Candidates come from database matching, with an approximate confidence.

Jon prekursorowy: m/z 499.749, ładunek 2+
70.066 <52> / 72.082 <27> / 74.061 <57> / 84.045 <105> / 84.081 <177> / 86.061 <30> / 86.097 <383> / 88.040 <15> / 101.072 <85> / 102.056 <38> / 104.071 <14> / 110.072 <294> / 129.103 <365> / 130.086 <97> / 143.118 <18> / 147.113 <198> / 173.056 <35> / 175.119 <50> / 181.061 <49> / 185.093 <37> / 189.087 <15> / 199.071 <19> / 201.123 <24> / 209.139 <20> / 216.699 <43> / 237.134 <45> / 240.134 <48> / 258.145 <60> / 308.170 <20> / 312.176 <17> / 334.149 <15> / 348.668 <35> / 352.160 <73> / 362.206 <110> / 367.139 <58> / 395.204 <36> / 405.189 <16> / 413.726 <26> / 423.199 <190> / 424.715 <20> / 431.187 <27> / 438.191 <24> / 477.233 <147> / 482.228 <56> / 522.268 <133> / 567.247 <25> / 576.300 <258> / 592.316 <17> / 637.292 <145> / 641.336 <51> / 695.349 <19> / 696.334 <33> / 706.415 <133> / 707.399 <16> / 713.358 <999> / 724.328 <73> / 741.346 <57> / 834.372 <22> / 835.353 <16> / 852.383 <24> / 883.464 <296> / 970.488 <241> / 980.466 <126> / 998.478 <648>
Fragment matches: 147.11 y1 +K | 362.21 y3 +SQ | 477.23 y4 +D | 576.30 y5 +V | 713.36 y6 +H | 413.73 y7²⁺ +I | 883.46 y8 +G | 173.06 b2 +DG | 423.20 b4 +IH | 522.27 b5 +V | 637.29 b6 +D | 724.33 b7 +S | 852.38 b8 +Q | 129.10 y1-H2O | 130.09 y1-NH3 | 695.35 y6-H2O | 696.33 y6-NH3 | 348.67 y6-NH3²⁺ | 405.19 b4-H2O | 834.37 b8-H2O | 835.35 b8-NH3 | 88.04 a1 | 258.15 a3 | 395.20 a4 | 209.14 int HV-CO | 237.13 int HV | 308.17 int GIH | 352.16 int HVD | 72.08 imm V | 84.05 imm Q-NH3 | 84.08 imm K-NH3 | 86.10 imm L/I | 101.07 imm Q | 110.07 imm H
Assignment: DGIHVDSQK
Probability correct: 99%
Other contenders: none
Modifications: none; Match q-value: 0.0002; Protein match: RNA polymerase II-associated protein 3 (RPAP3, Q9H6T3); Protein's organism: Homo sapiens; Precursor neutral mass: 997.483 Da

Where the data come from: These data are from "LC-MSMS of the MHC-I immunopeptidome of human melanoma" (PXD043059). The biological material was derived from Homo sapiens. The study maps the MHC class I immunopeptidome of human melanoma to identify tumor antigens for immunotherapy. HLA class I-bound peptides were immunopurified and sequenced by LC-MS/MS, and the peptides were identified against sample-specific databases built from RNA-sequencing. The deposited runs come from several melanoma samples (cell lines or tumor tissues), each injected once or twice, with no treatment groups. The workflow contained no protease digestion step. Mass spectrometer: orbitrap.